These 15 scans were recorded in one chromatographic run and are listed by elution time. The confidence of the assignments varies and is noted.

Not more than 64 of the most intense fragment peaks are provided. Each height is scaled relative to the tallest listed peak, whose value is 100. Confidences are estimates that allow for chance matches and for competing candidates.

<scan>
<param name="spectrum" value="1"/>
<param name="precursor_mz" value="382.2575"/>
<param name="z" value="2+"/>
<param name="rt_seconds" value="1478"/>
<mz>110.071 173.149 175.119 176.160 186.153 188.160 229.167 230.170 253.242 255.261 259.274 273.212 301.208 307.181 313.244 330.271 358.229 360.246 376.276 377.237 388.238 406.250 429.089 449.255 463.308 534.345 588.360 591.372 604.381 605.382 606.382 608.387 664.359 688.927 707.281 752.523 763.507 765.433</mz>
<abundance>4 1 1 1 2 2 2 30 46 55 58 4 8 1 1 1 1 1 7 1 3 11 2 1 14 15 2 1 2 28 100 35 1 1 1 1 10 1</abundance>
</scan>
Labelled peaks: no assignments
Leading candidate: unidentified
Neutral mass: 762.500 Da

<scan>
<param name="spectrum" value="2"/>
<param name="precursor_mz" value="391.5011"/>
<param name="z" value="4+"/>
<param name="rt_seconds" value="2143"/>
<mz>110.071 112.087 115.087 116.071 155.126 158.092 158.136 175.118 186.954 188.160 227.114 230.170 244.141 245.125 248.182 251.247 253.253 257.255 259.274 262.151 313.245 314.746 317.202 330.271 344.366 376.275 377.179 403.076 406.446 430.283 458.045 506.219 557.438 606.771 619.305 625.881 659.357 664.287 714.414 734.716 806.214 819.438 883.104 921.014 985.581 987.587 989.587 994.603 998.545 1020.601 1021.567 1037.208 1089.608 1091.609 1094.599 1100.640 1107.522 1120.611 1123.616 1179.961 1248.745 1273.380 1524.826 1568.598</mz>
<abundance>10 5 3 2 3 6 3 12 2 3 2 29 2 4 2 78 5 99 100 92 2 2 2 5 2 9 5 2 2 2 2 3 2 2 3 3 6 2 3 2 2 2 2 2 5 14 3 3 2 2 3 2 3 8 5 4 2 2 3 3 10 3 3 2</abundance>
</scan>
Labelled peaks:
| m/z | ion |
|---|---|
| 112.087 | Imm-R-NH3 |
| 158.092 | y1-NH3 |
| 175.118 | y1 |
| 230.170 | cleaved tag |
| 244.141 | y2-H2O |
| 245.125 | y2-NH3 |
| 262.151 | y2 |
| 377.179 | y3 |
| 506.219 | y4 |
| 619.305 | y5 |
Leading candidate: (+229.16)-K(+229.16)K(+229.16)LEDSR
ID confidence: confident
Alternatives: none
Error: -0.5 ppm
Taxon: Mytilus galloprovincialis
Neutral mass: 1561.975 Da

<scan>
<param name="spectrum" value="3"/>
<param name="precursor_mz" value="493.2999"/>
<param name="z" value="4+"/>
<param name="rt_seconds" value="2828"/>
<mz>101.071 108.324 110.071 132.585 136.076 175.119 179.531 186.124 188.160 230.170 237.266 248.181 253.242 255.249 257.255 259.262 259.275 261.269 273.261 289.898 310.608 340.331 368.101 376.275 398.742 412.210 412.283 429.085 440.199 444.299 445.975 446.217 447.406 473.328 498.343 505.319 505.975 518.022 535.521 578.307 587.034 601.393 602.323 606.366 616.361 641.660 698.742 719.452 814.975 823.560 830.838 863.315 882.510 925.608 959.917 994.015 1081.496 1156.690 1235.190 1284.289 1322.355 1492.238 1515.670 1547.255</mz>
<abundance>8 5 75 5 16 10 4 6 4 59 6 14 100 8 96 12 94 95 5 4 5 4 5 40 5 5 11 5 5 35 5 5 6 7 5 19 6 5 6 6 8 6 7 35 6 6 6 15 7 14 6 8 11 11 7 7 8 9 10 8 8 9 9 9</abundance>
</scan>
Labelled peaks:
| m/z | ion |
|---|---|
| 101.071 | Imm-Q |
| 110.071 | Imm-H |
| 136.076 | Imm-Y |
| 230.170 | cleaved tag |
| 376.275 | y1 |
| 412.283 | b3++ |
| 505.319 | y2 |
| 606.366 | y3 |
| 719.452 | y4 |
| 823.560 | b3 |
| 882.510 | y5 |
Leading candidate: (+229.16)-VK(+229.16)HHQYLTEK(+229.16)
ID confidence: fairly confident
Alternatives: none
Error: -0.6 ppm
Taxon: Mytilus galloprovincialis
Neutral mass: 1969.170 Da

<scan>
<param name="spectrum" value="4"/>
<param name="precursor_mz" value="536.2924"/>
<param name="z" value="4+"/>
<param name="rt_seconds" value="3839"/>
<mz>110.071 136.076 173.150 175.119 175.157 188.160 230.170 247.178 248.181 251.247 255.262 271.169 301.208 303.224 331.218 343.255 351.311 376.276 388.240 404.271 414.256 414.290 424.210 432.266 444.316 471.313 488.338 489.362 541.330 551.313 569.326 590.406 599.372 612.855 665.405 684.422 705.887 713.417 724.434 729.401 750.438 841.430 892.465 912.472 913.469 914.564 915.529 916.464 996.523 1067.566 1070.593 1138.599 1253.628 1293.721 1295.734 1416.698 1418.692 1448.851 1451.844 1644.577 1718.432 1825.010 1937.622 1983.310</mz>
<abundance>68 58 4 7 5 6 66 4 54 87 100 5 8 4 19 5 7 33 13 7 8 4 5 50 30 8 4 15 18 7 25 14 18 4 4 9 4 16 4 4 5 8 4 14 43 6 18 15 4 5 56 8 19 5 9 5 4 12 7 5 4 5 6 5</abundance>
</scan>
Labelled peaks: no assignments
Leading candidate: unassigned
Neutral mass: 2141.140 Da

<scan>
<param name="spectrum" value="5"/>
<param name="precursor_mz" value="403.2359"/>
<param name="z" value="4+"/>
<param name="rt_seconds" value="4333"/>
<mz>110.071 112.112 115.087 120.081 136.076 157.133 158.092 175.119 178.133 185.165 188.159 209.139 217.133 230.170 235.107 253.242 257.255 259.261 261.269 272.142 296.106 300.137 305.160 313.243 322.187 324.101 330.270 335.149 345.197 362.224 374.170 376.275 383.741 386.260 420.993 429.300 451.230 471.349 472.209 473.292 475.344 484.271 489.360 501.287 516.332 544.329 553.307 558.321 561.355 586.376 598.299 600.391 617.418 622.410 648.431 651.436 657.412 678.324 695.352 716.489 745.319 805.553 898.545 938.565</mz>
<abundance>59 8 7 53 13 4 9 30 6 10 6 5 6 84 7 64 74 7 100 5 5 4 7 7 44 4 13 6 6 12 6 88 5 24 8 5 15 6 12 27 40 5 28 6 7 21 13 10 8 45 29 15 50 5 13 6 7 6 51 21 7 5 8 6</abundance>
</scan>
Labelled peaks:
| m/z | ion |
|---|---|
| 120.081 | Imm-F |
| 158.092 | y1-NH3 |
| 175.119 | y1 |
| 230.170 | cleaved tag |
| 305.160 | y2-NH3 |
| 322.187 | y2 |
| 345.197 | b1 |
| 374.170 | internal PFE |
| 451.230 | y3 |
| 484.271 | b2-NH3 |
| 558.321 | b3 |
| 598.299 | y4 |
| 678.324 | y5-NH3 |
| 695.352 | y5 |
| 898.545 | b4-NH3 |
Leading candidate: (+229.16)-DRGK(+229.16)PFEFR
ID confidence: confident
Alternatives: none
Error: +0.2 ppm
Taxon: Mytilus galloprovincialis
Neutral mass: 1608.914 Da

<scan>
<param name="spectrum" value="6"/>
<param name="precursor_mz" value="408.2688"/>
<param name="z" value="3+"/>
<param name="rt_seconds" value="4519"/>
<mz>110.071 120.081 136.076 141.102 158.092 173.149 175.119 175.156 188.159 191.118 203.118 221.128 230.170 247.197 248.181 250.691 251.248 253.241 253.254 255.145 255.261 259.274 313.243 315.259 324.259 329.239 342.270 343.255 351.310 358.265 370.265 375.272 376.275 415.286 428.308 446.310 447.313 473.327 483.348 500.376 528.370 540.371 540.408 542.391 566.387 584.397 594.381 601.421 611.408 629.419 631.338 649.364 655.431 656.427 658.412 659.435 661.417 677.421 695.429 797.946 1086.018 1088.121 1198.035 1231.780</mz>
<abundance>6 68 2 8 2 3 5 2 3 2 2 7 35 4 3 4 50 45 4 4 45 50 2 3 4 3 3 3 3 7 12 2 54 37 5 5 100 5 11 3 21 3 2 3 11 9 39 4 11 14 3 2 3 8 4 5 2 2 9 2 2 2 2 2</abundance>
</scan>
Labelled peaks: no assignments
Leading candidate: none found
Neutral mass: 1221.785 Da

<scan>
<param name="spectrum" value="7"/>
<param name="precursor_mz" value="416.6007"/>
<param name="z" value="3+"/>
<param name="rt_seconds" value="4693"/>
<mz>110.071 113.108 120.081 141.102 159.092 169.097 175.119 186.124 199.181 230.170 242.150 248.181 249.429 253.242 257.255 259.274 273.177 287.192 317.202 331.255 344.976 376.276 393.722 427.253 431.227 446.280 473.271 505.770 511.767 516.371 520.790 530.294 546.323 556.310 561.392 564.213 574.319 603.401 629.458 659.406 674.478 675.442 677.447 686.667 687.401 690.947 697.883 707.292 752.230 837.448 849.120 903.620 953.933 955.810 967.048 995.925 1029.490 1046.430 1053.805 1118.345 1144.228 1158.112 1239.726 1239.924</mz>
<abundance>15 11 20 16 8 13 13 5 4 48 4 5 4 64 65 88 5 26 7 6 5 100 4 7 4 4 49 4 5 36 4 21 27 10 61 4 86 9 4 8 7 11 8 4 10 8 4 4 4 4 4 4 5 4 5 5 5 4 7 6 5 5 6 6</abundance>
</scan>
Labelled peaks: no assignments
Leading candidate: unidentified
Neutral mass: 1246.780 Da

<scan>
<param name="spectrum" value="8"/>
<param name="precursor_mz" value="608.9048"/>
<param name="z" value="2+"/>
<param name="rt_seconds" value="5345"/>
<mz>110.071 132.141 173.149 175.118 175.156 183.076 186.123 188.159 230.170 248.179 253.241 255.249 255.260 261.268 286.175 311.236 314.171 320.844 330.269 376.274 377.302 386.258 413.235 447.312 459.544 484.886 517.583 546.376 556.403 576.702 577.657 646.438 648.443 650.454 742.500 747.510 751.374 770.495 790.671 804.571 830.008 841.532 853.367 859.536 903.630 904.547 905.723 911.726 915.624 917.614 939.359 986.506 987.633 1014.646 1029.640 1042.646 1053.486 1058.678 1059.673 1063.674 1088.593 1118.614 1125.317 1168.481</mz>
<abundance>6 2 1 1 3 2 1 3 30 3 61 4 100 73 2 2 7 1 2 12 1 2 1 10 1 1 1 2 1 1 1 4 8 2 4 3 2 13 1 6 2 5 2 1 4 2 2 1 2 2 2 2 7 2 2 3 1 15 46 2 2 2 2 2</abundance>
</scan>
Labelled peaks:
| m/z | ion |
|---|---|
| 183.076 | b2-H2O |
| 230.170 | cleaved tag |
| 286.175 | a3 |
| 314.171 | b3 |
| 376.274 | y1 |
| 413.235 | b4 |
| 447.312 | y2 |
| 742.500 | a5 |
| 770.495 | b5 |
| 804.571 | y3 |
| 841.532 | b6 |
| 903.630 | y4 |
Leading candidate: (+42.01)-TGLVK(+229.16)AK(+229.16)
ID confidence: tentative
Alternatives: none
Neutral mass: 1215.795 Da

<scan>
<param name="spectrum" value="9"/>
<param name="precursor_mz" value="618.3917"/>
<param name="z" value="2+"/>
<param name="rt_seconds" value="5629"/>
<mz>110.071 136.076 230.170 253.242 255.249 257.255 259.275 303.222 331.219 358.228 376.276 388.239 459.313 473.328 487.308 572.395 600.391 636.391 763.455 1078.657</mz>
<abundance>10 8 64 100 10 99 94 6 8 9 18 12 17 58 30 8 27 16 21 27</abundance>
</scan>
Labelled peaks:
| m/z | ion |
|---|---|
| 136.076 | Imm-Y |
| 230.170 | cleaved tag |
| 303.222 | a1 |
| 331.219 | b1 |
| 376.276 | y1 |
| 388.239 | b2 |
| 459.313 | a3 |
| 473.328 | y2 |
| 487.308 | b3 |
| 572.395 | a4 |
| 600.391 | b4 |
| 636.391 | y3 |
| 763.455 | b5 |
Leading candidate: (+229.16)-TGVIYPK(+229.16)
ID confidence: fairly confident
Alternatives: none
Error: -0.2 ppm
Taxon: Mytilus galloprovincialis
Neutral mass: 1234.769 Da

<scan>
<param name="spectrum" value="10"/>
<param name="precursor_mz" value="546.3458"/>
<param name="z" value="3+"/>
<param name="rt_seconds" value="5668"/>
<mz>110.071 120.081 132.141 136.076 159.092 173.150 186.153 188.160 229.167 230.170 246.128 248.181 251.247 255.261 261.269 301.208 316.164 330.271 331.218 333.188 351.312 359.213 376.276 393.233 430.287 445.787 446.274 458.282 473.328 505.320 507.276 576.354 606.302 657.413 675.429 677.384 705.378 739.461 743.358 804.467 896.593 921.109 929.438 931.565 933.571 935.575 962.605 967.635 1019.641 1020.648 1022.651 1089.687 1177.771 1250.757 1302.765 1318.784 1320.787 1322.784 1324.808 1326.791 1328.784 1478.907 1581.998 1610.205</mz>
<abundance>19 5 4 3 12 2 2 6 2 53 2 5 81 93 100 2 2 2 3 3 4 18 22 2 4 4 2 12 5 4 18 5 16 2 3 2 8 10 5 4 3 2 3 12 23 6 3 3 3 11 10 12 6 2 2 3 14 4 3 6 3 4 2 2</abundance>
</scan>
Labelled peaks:
| m/z | ion |
|---|---|
| 120.081 | Imm-F |
| 230.170 | cleaved tag |
| 376.276 | y1 |
| 505.320 | y2 |
| 576.354 | y3 |
| 657.413 | y4-H2O |
| 675.429 | y4 |
| 804.467 | y5 |
| 962.605 | b4 |
Leading candidate: (+229.16)-K(+229.16)FVEVAEK(+229.16)
ID confidence: fairly confident
Alternatives: none
Error: -0.8 ppm
Taxon: Mytilus galloprovincialis
Neutral mass: 1636.016 Da

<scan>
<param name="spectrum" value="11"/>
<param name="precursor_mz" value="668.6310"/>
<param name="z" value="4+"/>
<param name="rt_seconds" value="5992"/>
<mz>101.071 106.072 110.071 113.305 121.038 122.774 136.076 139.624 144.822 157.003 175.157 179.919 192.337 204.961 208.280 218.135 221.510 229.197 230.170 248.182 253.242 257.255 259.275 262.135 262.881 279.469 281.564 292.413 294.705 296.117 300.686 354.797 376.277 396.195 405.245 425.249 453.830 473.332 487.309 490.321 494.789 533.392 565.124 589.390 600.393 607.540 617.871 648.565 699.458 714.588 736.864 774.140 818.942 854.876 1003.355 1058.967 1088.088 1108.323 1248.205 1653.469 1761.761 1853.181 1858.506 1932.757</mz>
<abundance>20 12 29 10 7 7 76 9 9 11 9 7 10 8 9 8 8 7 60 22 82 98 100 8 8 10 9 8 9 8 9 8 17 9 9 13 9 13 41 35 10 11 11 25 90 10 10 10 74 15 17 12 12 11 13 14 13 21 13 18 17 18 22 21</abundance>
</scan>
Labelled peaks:
| m/z | ion |
|---|---|
| 101.071 | Imm-Q |
| 110.071 | Imm-H |
| 136.076 | Imm-Y |
| 230.170 | cleaved tag |
| 376.277 | y1 |
| 487.309 | b3 |
| 490.321 | y2 |
| 589.390 | y3 |
| 600.393 | b4 |
| 699.458 | b5 |
Leading candidate: (+229.16)-GSILVYQPEEDK(+229.16)QHVNK(+229.16)
ID confidence: fairly confident
Alternatives: none
Error: -0.0 ppm
Taxon: Mytilus galloprovincialis
Neutral mass: 2670.495 Da

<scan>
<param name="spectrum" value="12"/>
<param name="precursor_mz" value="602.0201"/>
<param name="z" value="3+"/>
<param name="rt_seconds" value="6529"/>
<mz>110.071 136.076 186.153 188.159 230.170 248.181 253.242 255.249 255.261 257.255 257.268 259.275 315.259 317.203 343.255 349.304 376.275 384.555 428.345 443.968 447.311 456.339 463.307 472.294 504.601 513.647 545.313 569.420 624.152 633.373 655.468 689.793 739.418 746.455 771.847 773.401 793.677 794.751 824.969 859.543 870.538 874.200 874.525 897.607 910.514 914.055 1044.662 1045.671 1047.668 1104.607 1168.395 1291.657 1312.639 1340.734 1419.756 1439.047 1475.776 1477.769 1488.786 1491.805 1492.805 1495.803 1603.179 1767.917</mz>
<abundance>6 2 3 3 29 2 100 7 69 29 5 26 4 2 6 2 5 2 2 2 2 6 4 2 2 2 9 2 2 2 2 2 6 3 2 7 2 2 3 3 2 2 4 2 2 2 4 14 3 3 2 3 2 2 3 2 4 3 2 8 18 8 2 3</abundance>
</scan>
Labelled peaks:
| m/z | ion |
|---|---|
| 136.076 | Imm-Y |
| 230.170 | cleaved tag |
| 317.203 | b1 |
| 376.275 | y1 |
| 463.307 | y2 |
| 545.313 | b3 |
| 739.418 | y4 |
Leading candidate: (+229.16)-SLDK(+229.16)YEFSK(+229.16)
ID confidence: leaning
Alternatives: none
Neutral mass: 1803.038 Da

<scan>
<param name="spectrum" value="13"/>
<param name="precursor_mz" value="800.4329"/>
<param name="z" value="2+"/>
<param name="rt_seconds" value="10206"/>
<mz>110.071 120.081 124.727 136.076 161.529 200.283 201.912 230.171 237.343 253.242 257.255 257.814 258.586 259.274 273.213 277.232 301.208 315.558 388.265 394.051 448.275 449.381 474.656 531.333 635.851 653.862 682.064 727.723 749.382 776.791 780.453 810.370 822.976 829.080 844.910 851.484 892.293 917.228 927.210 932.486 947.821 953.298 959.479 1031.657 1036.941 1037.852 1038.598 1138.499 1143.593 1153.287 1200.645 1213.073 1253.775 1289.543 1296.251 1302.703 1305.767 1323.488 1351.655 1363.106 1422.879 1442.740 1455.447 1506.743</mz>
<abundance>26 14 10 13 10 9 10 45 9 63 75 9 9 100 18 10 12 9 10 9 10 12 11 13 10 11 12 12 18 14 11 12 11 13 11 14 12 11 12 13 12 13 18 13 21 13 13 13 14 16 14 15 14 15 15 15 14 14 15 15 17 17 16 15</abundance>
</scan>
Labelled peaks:
| m/z | ion |
|---|---|
| 120.081 | Imm-F |
| 230.171 | cleaved tag |
| 273.213 | a1 |
| 301.208 | b1 |
| 448.275 | b2 |
| 749.382 | b4 |
| 780.453 | y4 |
| 851.484 | y5 |
Leading candidate: (+229.16)-AFWDAFQEK(+229.16)
ID confidence: tentative
Alternatives: none
Neutral mass: 1598.851 Da

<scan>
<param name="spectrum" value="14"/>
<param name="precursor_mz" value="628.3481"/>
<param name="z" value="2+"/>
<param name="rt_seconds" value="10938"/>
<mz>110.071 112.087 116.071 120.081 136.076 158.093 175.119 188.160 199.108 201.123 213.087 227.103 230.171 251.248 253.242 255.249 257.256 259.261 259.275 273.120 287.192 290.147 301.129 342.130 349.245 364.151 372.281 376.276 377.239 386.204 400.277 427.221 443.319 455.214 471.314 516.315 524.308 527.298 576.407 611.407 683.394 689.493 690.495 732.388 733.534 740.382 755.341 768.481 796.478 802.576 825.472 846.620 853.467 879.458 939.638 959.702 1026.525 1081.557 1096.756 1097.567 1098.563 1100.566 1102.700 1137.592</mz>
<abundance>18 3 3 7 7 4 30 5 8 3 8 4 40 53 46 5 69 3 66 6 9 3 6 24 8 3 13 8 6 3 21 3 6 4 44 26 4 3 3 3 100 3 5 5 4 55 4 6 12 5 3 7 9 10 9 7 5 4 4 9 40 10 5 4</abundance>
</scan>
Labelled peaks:
| m/z | ion |
|---|---|
| 112.087 | Imm-R-NH3 |
| 120.081 | Imm-F |
| 158.093 | y1-NH3 |
| 175.119 | y1 |
| 230.171 | cleaved tag |
| 273.120 | y2-NH3 |
| 290.147 | y2 |
| 349.245 | a1 |
| 377.239 | b1 |
| 386.204 | y3-NH3 |
| 516.315 | y4 |
| 524.308 | b2 |
| 732.388 | y6 |
| 740.382 | b4 |
| 825.472 | a5 |
| 853.467 | b5 |
| 879.458 | y7 |
Leading candidate: (+229.16)-FFTDLLDR
ID confidence: confident
Alternatives: none
Error: +0.4 ppm
Taxon: Mytilus galloprovincialis
Neutral mass: 1254.682 Da

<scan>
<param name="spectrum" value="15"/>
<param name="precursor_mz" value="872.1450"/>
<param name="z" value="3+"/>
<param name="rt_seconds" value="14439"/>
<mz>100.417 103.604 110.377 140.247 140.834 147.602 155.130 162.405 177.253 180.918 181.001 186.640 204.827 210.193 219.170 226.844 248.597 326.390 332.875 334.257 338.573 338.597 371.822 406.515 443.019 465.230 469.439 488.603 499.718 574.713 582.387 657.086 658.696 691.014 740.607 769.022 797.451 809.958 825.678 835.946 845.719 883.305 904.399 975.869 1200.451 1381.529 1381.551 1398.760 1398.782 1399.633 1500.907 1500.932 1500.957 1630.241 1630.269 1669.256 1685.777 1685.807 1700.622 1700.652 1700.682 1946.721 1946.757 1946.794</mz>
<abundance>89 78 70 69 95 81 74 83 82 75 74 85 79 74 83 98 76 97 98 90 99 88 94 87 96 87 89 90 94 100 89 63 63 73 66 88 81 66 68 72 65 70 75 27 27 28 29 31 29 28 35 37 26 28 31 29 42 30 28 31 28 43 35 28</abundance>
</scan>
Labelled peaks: no assignments
Leading candidate: no confident match
Neutral mass: 2613.413 Da

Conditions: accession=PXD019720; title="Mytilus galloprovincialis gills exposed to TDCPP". Sample origin: Mytilus galloprovincialis. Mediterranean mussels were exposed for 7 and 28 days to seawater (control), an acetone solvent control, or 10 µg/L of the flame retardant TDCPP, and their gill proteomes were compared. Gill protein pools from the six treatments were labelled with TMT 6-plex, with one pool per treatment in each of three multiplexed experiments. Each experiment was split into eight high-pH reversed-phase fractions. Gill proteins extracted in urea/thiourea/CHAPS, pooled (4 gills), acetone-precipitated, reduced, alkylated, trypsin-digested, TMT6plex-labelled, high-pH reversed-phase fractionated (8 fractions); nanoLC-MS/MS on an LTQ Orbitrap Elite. The sample: run type: fraction series; material: gills; mixed conditions: control, solvent control (acetone) and TDCPP 10 µg/L at 7 and 28 days; extract: high pH reversed-phase peptide fraction; fraction: fraction 6. Digestion enzyme: trypsin. Acquisition was done on LTQ Orbitrap Elite.